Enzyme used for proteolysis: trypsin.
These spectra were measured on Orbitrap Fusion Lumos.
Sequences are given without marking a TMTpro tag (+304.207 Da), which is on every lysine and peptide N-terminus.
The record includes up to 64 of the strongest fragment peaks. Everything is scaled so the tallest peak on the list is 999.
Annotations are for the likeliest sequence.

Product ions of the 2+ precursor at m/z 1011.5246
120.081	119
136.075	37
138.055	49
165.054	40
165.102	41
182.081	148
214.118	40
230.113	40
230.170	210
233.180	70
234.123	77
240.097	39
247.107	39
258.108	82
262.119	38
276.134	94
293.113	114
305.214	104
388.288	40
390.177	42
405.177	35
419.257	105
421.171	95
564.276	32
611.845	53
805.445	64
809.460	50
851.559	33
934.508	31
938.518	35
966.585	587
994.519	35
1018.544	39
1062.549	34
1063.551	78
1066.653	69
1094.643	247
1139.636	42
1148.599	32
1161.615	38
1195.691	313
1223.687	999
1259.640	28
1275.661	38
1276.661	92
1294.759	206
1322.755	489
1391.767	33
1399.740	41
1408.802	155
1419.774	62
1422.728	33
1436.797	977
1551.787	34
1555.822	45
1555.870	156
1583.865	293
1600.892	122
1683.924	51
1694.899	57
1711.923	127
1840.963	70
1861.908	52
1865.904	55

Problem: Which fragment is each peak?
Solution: 182.081 y1 +Y; 419.257 b1 +N; 851.559 b2 +K; 966.585 b3 +D; 1094.643 b4 +Q; 1223.687 b5 +E; 1322.755 b6 +V; 1436.797 b7 +N; 1583.865 b8 +F; 1711.923 b9 +Q; 1840.963 b10 +E; 293.113 y2-H2O; 421.171 y3-H2O; 1419.774 b7-NH3; 1694.899 b9-NH3; 1066.653 a4; 1195.691 a5; 1294.759 a6; 1408.802 a7; 1555.870 a8; 1683.924 a9; 214.118 int VN; 230.113 int QE-CO; 234.123 int NF-CO; 240.097 int QE-H2O; 258.108 int QE; 262.119 int NF; 276.134 int FQ; 390.177 int NFQ; 405.177 int FQE; 120.081 immonium F; 136.075 immonium Y; 305.214 intact tag

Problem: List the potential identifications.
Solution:
#1 NKDQEVNFQEY | 0.99